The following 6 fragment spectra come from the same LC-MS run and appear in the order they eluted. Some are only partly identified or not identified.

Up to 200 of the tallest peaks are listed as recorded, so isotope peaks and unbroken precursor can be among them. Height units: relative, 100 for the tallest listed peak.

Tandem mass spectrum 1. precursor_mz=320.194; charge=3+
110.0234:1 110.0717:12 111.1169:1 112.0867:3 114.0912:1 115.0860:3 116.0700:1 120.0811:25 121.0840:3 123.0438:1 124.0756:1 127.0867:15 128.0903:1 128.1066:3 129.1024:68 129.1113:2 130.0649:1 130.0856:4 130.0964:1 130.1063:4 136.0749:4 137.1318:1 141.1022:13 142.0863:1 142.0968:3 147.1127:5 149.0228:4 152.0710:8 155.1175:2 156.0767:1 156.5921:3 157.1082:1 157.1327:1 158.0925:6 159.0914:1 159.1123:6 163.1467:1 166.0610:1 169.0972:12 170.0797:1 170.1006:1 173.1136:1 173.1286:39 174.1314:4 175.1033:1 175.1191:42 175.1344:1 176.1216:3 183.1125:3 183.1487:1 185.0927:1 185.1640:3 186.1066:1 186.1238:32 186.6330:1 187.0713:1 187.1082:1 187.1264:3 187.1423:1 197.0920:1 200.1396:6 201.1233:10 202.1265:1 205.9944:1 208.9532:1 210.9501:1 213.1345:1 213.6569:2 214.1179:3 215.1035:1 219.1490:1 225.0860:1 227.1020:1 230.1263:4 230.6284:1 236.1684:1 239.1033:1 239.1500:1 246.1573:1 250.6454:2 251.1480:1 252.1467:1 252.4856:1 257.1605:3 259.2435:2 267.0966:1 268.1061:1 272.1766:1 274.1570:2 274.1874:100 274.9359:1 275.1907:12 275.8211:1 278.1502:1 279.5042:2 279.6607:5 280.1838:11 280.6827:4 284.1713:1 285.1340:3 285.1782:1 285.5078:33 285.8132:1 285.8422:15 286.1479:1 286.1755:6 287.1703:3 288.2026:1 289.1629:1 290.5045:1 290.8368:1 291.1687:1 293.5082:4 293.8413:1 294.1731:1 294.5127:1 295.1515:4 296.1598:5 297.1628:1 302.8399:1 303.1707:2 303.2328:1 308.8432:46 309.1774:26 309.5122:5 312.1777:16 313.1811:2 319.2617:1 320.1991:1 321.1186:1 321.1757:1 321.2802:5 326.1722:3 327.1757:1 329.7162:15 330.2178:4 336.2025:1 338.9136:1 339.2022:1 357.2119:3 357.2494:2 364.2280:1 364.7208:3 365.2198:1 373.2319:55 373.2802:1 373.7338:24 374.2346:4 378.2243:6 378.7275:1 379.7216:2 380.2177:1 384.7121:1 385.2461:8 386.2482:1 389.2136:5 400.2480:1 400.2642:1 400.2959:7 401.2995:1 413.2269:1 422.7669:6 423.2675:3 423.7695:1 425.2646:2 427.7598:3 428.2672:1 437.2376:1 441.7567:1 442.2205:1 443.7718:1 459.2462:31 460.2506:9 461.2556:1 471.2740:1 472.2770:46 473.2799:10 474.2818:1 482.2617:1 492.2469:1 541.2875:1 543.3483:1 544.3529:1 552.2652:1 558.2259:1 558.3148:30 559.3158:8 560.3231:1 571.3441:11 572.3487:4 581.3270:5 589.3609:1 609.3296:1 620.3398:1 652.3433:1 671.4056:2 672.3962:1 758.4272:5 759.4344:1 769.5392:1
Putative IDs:
1. AKSIVFHR at M+1: high
Intensity explained: 21%
Organism: Homo sapiens
Neutral mass: 957.560 Da (M+1 peak)
Order taken from the database: none
Labelled peaks: y1 = 175.1191 | y3 = 459.2462 | y4 = 558.3148 | imm F = 120.0811 | y2 = 312.1777 | imm H = 110.0717 | y3+i = 460.2506 | y4+i = 559.3158 | y1-NH3 = 158.0925 | b2 = 200.1396 | y6 = 758.4272 | y4^2 = 279.6607 | y2-NH3 = 295.1515 | y3^2 = 230.1263 | imm R-NH3 = 112.0867 | b2-NH3 = 183.1125 | y1+i = 176.1216 | b3 = 287.1703 | y2^2 = 156.5921 | imm F+i = 121.0840 | y5 = 671.4056 | y6^2 = 379.7216 | y2+i = 313.1811 | y3-NH3 = 442.2205 | y6+i = 759.4344 | y4-NH3 = 541.2875 | y1-H2O = 157.1082 | y3^2+i = 230.6284 | y4+2i = 560.3231 | y7^2 = 443.7718 | y3+2i = 461.2556 | y5^2 = 336.2025

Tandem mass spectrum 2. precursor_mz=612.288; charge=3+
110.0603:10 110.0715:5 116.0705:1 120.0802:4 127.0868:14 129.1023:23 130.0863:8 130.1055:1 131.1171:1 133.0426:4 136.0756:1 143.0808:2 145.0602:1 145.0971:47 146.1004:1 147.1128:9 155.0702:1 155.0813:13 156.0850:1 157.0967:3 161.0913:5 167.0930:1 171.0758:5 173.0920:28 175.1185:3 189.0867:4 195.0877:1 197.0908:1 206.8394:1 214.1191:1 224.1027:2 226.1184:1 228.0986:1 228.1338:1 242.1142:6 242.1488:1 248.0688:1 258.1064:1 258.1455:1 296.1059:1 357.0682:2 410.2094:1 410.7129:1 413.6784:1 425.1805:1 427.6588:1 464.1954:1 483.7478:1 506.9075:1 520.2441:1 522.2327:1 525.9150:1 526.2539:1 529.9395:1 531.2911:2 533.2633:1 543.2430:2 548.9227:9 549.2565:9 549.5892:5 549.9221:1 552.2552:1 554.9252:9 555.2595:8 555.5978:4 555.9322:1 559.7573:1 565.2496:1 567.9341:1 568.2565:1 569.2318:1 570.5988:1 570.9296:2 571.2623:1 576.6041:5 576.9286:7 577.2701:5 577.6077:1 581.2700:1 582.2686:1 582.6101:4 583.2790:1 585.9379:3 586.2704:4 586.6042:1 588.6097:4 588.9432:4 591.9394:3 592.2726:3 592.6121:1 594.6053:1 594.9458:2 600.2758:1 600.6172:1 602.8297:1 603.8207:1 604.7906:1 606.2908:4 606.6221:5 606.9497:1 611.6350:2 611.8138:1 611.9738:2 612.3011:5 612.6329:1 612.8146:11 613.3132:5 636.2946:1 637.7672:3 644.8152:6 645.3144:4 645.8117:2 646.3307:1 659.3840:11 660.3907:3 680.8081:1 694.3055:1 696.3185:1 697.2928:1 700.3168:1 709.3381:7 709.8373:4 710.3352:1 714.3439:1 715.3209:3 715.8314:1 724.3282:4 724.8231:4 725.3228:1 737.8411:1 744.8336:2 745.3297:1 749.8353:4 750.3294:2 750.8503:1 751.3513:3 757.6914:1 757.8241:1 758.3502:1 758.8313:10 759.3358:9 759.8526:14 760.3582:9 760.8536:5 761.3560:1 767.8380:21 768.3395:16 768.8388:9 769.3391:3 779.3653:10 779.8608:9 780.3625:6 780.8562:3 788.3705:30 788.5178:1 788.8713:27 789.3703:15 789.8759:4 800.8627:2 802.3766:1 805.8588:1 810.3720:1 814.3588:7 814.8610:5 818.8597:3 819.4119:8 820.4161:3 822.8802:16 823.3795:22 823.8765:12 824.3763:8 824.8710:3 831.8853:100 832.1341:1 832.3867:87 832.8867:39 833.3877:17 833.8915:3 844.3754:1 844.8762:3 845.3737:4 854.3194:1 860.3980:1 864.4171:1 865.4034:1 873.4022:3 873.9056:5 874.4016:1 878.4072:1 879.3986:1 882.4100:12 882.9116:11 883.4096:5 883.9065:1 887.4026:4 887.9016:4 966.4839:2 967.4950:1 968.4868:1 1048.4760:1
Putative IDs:
1. ATSGTEH(+57.02)QFC(+57.02)GGRLEK: medium
Neutral mass: 1833.842 Da
Labelled peaks: y14^2 = 831.8853 | y14^2+i = 832.3867 | a2 = 145.0971 | y14^2+2i = 832.8867 | y13^2 = 788.3705 | b2 = 173.0920 | y13^2+i = 788.8713 | y1-H2O = 129.1023 | y14-NH3^2 = 823.3795 | y14^2+3i = 833.3877 | y14-H2O^2 = 822.8802 | y13^2+2i = 789.3703 | y12^2 = 759.8526 | b2-H2O = 155.0813 | y14-NH3^2+i = 823.8765 | y15^2 = 882.4100 | y6 = 659.3840 | y15^2+i = 882.9116 | y13-H2O^2 = 779.3653 | y14^3 = 554.9252 | y13-H2O^2+i = 779.8608 | y12^2+i = 760.3582 | y1 = 147.1128 | y1-NH3 = 130.0863 | y7 = 819.4119 | y14^3+i = 555.2595 | y14-NH3^2+2i = 824.3763 | y11^2 = 709.3381 | y13-H2O^2+2i = 780.3625 | b3-H2O = 242.1142 | y10^2 = 644.8152 | y15^2+2i = 883.4096 | imm H = 110.0715 | y15-H2O^2+i = 873.9056 | y12^2+2i = 760.8536 | int. TS-CO = 161.0913 | int. TS-H2O = 171.0758 | prec-H2O^3+i = 606.6221 | prec-H2O^3 = 606.2908 | y13^2+3i = 789.8759 | y11^2+i = 709.8373 | imm C(cam) = 133.0426 | y14^3+2i = 555.5978 | y15^3+i = 588.9432 | y10^2+i = 645.3144 | imm F = 120.0802 | y15^3 = 588.6097 | int. TS = 189.0867 | b15^2+i = 845.3737 | y12-NH3^2 = 751.3513 | y6+i = 660.3907 | y14-NH3^2+3i = 824.8710 | b15^2 = 844.8762 | y7+i = 820.4161 | y15-H2O^2 = 873.4022 | y10^2+2i = 645.8117 | y8 = 966.4839 | y7^2 = 410.2094 | y2-H2O = 258.1455 | y8+i = 967.4950 | y11^2+2i = 710.3352 | y13^3+i = 526.2539 | y15^2+3i = 883.9065 | a2+i = 146.1004 | y12^2+3i = 761.3560 | y12-H2O^2 = 750.8503 | y13^3 = 525.9150 | y10-NH3^2 = 636.2946 | int. SG = 145.0602 | y15-H2O^2+2i = 874.4016 | y7^2+i = 410.7129 | b2-H2O+i = 156.0850 | y8^2 = 483.7478 | int. TEH(+57.02) = 425.1805 | y1-H2O+i = 130.1055 | y14^3+3i = 555.9322

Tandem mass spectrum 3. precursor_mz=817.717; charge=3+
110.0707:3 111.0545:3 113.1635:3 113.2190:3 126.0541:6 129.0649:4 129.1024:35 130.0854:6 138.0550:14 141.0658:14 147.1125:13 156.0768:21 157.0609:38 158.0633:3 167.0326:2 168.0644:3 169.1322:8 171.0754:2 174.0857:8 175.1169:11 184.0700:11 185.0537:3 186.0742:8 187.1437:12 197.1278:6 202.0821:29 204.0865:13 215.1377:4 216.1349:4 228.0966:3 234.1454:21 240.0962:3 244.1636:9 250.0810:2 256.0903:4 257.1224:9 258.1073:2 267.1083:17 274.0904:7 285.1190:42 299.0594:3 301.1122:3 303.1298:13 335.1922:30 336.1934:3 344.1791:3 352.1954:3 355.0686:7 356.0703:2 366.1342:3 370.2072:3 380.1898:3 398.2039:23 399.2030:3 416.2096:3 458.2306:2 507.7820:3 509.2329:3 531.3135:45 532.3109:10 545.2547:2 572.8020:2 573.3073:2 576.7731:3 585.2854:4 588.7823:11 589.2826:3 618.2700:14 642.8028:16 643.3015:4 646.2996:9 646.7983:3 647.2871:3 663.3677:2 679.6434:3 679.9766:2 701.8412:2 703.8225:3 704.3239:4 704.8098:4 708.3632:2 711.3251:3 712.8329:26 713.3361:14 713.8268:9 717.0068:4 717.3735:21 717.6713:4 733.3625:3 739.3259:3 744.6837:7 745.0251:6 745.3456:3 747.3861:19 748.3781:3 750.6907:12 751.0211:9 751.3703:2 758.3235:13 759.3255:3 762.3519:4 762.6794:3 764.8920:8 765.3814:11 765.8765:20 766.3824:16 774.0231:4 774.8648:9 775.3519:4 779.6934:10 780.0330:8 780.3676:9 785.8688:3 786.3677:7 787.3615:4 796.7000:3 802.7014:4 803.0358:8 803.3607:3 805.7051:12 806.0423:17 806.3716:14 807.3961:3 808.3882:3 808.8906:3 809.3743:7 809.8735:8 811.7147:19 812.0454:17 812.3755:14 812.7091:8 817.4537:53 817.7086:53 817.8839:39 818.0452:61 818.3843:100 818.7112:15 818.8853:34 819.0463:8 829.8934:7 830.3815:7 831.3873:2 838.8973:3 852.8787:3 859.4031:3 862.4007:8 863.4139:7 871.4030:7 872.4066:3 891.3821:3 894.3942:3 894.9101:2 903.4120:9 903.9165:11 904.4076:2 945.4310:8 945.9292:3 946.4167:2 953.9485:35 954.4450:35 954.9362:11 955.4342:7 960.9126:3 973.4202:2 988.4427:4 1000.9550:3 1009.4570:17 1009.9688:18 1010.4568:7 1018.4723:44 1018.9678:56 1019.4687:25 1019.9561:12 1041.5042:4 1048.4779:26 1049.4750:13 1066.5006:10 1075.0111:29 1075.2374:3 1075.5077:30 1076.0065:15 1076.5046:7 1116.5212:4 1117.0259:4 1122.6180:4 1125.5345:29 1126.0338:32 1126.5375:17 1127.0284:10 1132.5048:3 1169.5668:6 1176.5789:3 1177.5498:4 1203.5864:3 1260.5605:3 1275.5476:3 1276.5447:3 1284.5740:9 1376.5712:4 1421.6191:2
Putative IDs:
1. (+57.02)-GSTIETEQKEDKGEDSEPVTSK: medium
Neutral mass: 2450.129 Da
Labelled peaks: y18^2+i = 1018.9678 | y5 = 531.3135 | y18^2 = 1018.4723 | b3-H2O = 285.1190 | y17^2+i = 954.4450 | y1-H2O = 129.1024 | y17^2 = 953.9485 | y20^2+i = 1126.0338 | y3 = 335.1922 | y19^2+i = 1075.5077 | b2 = 202.0821 | y20^2 = 1125.5345 | y19^2 = 1075.0111 | y10 = 1048.4779 | y18^2+2i = 1019.4687 | b4-H2O = 398.2039 | y2 = 234.1454 | y14-H2O^2 = 765.8765 | prec-H2O^3 = 811.7147 | y7 = 747.3861 | b18^2 = 1009.4570 | prec-H2O^3+i = 812.0454 | y20^2+2i = 1126.5375 | y14-H2O^2+i = 766.3824 | y19^2+2i = 1076.0065 | prec-H2O^3+2i = 812.3755 | y1 = 147.1125 | y10+i = 1049.4750 | b3 = 303.1298 | int. TI-CO = 187.1437 | y20^3 = 750.6907 | b2-H2O = 184.0700 | y11^2 = 588.7823 | y19-NH3^2 = 1066.5006 | b8 = 903.4120 | y20^3+i = 751.0211 | b6 = 646.2996 | y14^2 = 774.8648 | a2 = 174.0857 | y8 = 862.4007 | y17-NH3^2 = 945.4310 | prec-H2O^3+3i = 812.7091 | int. PV-CO = 169.1322 | y15-NH3^2 = 830.3815 | y19^2+3i = 1076.5046 | y15-H2O^2 = 829.8934 | b14-H2O^2 = 786.3677 | int. PV = 197.1278 | y1-NH3 = 130.0854 | b7 = 775.3519 | y20-H2O^2 = 1116.5212 | y2-H2O = 216.1349 | y19^3 = 717.0068 | int. TI = 215.1377 | y20-H2O^2+i = 1117.0259 | int. EQ-H2O = 240.0962 | b4-H2O+i = 399.2030 | y11 = 1176.5789 | b15^2 = 852.8787 | int. TIE = 344.1791 | y3+i = 336.1934 | y15^2 = 838.8973 | y17-NH3^2+i = 945.9292 | b17^2 = 960.9126 | b4 = 416.2096 | y11^2+i = 589.2826 | b8+i = 904.4076 | y16-NH3^2 = 894.9101 | int. EQ = 258.1073 | b5 = 545.2547

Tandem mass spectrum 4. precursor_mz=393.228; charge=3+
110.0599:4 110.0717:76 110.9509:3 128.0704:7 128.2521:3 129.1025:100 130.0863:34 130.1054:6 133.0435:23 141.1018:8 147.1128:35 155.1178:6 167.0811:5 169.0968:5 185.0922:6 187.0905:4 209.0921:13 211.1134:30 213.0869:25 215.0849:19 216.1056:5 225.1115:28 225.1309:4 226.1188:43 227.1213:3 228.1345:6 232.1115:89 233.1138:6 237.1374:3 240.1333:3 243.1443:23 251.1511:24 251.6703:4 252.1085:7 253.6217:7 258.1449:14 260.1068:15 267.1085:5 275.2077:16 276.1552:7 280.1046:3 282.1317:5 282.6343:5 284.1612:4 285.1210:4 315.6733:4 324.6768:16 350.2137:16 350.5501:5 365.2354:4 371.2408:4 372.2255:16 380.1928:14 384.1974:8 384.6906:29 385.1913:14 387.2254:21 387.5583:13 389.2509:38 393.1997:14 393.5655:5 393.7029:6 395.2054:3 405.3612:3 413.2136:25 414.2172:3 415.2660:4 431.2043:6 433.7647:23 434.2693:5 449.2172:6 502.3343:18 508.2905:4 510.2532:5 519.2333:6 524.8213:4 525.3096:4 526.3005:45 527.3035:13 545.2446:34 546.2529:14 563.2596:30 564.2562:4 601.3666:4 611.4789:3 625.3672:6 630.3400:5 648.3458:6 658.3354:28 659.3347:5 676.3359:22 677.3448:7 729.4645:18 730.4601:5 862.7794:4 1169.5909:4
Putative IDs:
1. (+26.02)-EGVHGGLINKK: medium
Neutral mass: 1176.662 Da
Labelled peaks: y1-H2O = 129.1025 | imm H = 110.0717 | y3 = 389.2509 | y1 = 147.1128 | y1-NH3 = 130.0863 | b6-H2O = 545.2446 | b6 = 563.2596 | b4^2 = 225.1115 | b7-H2O = 658.3354 | b2 = 213.0869 | y8^2 = 433.7647 | int. NK = 243.1443 | b7 = 676.3359 | prec-H2O^3 = 387.2254 | y4 = 502.3343 | y7 = 729.4645 | y2 = 275.2077 | y3-NH3 = 372.2255 | b6-H2O+i = 546.2529 | prec-H2O^3+i = 387.5583 | a1 = 128.0704 | b5^2 = 253.6217 | b7+i = 677.3448 | int. HGG = 252.1085 | b4-H2O = 431.2043 | y1-H2O+i = 130.1054 | a2 = 185.0922 | a7 = 648.3458 | b4 = 449.2172 | int. IN = 228.1345 | b7-H2O+i = 659.3347 | b6^2 = 282.1317 | y8^2+i = 434.2693 | b4-H2O^2 = 216.1056 | y4^2 = 251.6703 | y7^2 = 365.2354 | a3 = 284.1612 | y3-H2O = 371.2408

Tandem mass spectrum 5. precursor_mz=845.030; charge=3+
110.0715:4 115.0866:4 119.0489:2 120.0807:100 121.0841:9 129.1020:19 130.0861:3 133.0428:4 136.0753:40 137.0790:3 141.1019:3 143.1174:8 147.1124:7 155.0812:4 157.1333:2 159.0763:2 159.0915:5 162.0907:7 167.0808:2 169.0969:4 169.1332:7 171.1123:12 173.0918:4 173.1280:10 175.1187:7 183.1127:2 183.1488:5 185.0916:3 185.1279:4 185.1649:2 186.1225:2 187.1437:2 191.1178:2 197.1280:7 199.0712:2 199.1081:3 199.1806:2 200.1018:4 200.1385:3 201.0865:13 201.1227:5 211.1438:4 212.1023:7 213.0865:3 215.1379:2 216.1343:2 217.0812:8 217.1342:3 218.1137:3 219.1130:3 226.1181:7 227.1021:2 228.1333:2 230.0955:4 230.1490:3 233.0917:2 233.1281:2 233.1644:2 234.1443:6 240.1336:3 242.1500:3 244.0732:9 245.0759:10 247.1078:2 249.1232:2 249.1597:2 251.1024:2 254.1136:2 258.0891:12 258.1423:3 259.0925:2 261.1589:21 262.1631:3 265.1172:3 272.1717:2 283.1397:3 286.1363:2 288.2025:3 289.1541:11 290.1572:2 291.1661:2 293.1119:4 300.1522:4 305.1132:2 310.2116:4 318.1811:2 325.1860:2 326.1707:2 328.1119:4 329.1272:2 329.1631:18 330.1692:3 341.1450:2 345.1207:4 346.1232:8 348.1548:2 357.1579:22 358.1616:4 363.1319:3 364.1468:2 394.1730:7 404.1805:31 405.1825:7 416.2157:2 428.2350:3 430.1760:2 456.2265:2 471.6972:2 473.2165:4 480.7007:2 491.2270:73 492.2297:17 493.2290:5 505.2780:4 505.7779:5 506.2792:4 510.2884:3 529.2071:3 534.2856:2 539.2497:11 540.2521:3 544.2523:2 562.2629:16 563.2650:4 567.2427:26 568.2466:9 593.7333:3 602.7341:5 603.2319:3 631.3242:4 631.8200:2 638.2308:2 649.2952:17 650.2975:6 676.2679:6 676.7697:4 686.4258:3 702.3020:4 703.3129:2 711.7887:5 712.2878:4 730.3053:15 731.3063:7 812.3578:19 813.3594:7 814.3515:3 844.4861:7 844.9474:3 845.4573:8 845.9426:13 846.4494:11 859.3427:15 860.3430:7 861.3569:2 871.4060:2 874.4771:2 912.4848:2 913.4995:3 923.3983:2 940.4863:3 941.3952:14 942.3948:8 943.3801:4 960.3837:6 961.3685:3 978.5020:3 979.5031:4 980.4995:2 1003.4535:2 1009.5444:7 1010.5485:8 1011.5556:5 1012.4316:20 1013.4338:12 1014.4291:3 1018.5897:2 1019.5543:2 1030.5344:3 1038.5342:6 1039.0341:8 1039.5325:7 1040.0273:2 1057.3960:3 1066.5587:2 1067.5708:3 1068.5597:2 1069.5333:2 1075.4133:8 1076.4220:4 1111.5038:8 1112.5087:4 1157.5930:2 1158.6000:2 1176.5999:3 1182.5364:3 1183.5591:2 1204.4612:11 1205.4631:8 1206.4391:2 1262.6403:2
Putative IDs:
1. (+26.02)-VYDYYETDEFAVAEYSAPC(+57.02)SK: fairly high
Intensity explained: 62%
Organism: Bos taurus
Neutral mass: 2532.068 Da
Order taken from the database: V1-Y2
Labelled peaks: imm F = 120.0807 | y4 = 491.2270 | imm Y = 136.0753 | b3 = 404.1805 | b4 = 567.2427 | a2 = 261.1589 | y9 = 1012.4316 | y1-H2O = 129.1020 | y7 = 812.3578 | y6 = 649.2952 | y4+i = 492.2297 | y5 = 562.2629 | b6 = 859.3427 | b5 = 730.3053 | y8 = 941.3952 | int. AE = 201.0865 | y9+i = 1013.4338 | int. PC(+57.02) = 258.0891 | int. AV = 171.1123 | b2 = 289.1541 | a4 = 539.2497 | b9 = 1204.4612 | int. DE = 245.0759 | b4+i = 568.2466 | imm F+i = 121.0841 | b8 = 1075.4133 | y8+i = 942.3948 | int. ETD = 346.1232 | int. AV-CO = 143.1174 | int. TD = 217.0812 | b9+i = 1205.4631 | y10 = 1111.5038 | y7+i = 813.3594 | b6+i = 860.3430 | y3 = 394.1730 | b3+i = 405.1825 | b5+i = 731.3063 | y1 = 147.1124 | b7 = 960.3837 | y2 = 234.1443 | y6+i = 650.2975 | y4+2i = 493.2290 | int. ETD-H2O = 328.1119 | int. VAE = 300.1522 | y10+i = 1112.5087 | y5+i = 563.2650 | int. YE = 293.1119 | y4-H2O = 473.2165 | int. PC(+57.02)S = 345.1207 | imm C(cam) = 133.0428 | int. PC(+57.02)-CO = 230.0955 | int. AE-CO = 173.0918 | b8+i = 1076.4220 | int. AP = 169.0969 | int. FA = 219.1130 | y1-NH3 = 130.0861 | y9+2i = 1014.4291 | a4+i = 540.2521 | a2+i = 262.1631 | imm Y+i = 137.0790 | y11 = 1182.5364 | int. YE-CO = 265.1172 | int. AP-CO = 141.1019 | int. AVA = 242.1500 | y5-H2O = 544.2523 | int. TD-H2O = 199.0712 | y2-H2O = 216.1343 | int. YS-H2O = 233.0917 | y8-H2O = 923.3983 | int. FA-CO = 191.1178 | b2+i = 290.1572 | int. EFA = 348.1548 | int. YS = 251.1024 | int. PC(+57.02)+i = 259.0925 | int. FAV = 318.1811 | int. SA = 159.0763 | int. AEY = 364.1468 | int. APC(+57.02) = 329.1272

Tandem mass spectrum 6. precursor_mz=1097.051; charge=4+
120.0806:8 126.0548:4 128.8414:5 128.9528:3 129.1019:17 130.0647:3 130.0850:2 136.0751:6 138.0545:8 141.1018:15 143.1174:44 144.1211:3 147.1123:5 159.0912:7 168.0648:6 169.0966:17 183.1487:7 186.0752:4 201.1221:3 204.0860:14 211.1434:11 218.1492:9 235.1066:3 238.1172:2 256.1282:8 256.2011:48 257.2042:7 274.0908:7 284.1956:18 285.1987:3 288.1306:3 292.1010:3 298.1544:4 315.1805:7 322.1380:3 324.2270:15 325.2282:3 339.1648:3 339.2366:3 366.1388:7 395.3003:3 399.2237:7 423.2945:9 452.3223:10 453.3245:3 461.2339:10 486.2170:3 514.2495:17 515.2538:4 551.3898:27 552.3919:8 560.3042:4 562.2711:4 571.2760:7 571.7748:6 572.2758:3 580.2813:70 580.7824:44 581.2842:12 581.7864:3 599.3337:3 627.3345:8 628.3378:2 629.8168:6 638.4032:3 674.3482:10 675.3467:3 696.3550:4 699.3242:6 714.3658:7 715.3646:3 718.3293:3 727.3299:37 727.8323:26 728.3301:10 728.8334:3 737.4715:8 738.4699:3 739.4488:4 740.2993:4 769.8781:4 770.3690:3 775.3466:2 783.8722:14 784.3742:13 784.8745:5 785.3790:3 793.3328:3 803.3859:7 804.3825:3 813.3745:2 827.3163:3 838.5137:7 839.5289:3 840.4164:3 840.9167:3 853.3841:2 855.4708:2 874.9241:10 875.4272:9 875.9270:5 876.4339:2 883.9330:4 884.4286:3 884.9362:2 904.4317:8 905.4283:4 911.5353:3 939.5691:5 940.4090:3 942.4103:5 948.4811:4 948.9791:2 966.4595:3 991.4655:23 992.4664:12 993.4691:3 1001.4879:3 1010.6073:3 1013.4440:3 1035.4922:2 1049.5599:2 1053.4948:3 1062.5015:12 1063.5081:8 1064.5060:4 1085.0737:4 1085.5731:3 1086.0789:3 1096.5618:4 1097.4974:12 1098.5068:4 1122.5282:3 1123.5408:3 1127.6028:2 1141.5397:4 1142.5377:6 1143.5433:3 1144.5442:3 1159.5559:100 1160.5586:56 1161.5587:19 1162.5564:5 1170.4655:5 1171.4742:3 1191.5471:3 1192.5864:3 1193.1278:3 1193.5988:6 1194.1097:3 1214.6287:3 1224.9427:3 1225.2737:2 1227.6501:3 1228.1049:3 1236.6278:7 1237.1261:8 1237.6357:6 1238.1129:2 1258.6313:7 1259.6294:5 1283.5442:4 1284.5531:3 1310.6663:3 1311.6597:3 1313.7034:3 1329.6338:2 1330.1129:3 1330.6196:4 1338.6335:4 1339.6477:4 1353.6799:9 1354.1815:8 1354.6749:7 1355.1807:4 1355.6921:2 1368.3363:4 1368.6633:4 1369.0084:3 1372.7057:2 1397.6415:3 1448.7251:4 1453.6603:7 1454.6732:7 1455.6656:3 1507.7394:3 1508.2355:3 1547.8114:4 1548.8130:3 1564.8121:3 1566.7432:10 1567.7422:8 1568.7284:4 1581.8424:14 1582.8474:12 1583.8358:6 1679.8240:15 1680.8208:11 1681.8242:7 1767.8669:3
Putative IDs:
1. (+57.02)-ILDDLSPHDQFDLISFSSEATTWKPLLVPASTENVNEAK: low
Neutral mass: 4384.175 Da
Labelled peaks: y11 = 1159.5559 | y11^2 = 580.2813 | y11+i = 1160.5586 | a2 = 256.2011 | a1 = 143.1174 | y11^2+i = 580.7824 | b12^2 = 727.3299 | b12^2+i = 727.8323 | y9 = 991.4655 | y11+2i = 1161.5587 | b2 = 284.1956 | y1-H2O = 129.1019 | int. PA = 169.0966 | b4 = 514.2495 | b14 = 1679.8240 | int. PA-CO = 141.1018 | int. PLL = 324.2270 | y15 = 1581.8424 | b13^2 = 783.8722 | b13^2+i = 784.3742 | y10 = 1062.5015 | y11^2+2i = 581.2842 | y9+i = 992.4664 | y15+i = 1582.8474 | int. PL = 211.1434 | b14+i = 1680.8208 | b15-H2O^2 = 874.9241 | b13 = 1566.7432 | y6 = 674.3482 | b12^2+2i = 728.3301 | int. KPLL = 452.3223 | y4 = 461.2339 | y2 = 218.1492 | b15-H2O^2+i = 875.4272 | int. PLLV = 423.2945 | y25^2 = 1353.6799 | y25^2+i = 1354.1815 | y8 = 904.4317 | b13+i = 1567.7422 | imm F = 120.0806 | b5 = 627.3345 | int. PAS = 256.1282 | y10+i = 1063.5081 | y23^2+i = 1237.1261 | b12 = 1453.6603 | int. WK = 315.1805 | y25^2+2i = 1354.6749 | imm W = 159.0912 | y7 = 803.3859 | b14+2i = 1681.8242 | b6 = 714.3658 | b3 = 399.2237 | y12 = 1258.6313 | y11-H2O^2 = 571.2760 | y23^2 = 1236.6278 | b12+i = 1454.6732 | a2+i = 257.2042 | int. PL-CO = 183.1487 | y11-NH3 = 1142.5377 | y12^2 = 629.8168 | y23^2+2i = 1237.6357 | y11-H2O^2+i = 571.7748 | y11+3i = 1162.5564 | b15-H2O^2+2i = 875.9270 | y1 = 147.1123 | b13^2+2i = 784.8745 | y12+i = 1259.6294 | b8 = 948.4811 | b11+i = 1339.6477 | b11 = 1338.6335 | b4+i = 515.2538 | int. PHDQFD = 740.2993 | y8+i = 905.4283 | y10+2i = 1064.5060 | b15^2 = 883.9330 | y5 = 560.3042 | y25^2+3i = 1355.1807 | b23-NH3^2+i = 1330.6196 | y11-H2O = 1141.5397 | y20^2 = 1085.0737 | b6-H2O = 696.3550 | y7+i = 804.3825 | int. PASTE = 486.2170 | y23-NH3^2 = 1228.1049 | y9+2i = 993.4691 | b10 = 1191.5471 | y20^2+2i = 1086.0789 | int. KPL = 339.2366 | a5 = 599.3337 | b26^2+i = 1508.2355 | a1+i = 144.1211 | b14^2+i = 840.9167 | y2-NH3 = 201.1221 | b2+i = 285.1987 | int. PLL+i = 325.2282 | y6+i = 675.3467 | b23-NH3^2 = 1330.1129 | b6+i = 715.3646 | int. SFS = 322.1380 | y15-NH3 = 1564.8121 | y11^2+3i = 581.7864 | b14^2 = 840.4164 | b20^2 = 1144.5442 | y20^2+i = 1085.5731 | b15^2+i = 884.4286 | int. KPLL+i = 453.3245 | y11-NH3+i = 1143.5433 | b26^2 = 1507.7394 | y22^2 = 1193.1278 | b12^2+3i = 728.8334 | y11-H2O^2+2i = 572.2758 | b13^2+3i = 785.3790 | int. SF = 235.1066 | b12+2i = 1455.6656 | b12-H2O^2 = 718.3293 | b15-H2O^2+3i = 876.4339 | int. PAS-H2O = 238.1172 | b5+i = 628.3378 | y19^2 = 1049.5599 | y16^2 = 855.4708 | b18-H2O^2 = 1035.4922 | y1-NH3 = 130.0850 | b15^2+2i = 884.9362

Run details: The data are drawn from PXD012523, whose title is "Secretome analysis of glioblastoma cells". Sample species: Homo sapiens. The protease used was trypsin. The spectra come from Q Exactive, and fragmentation was by HCD.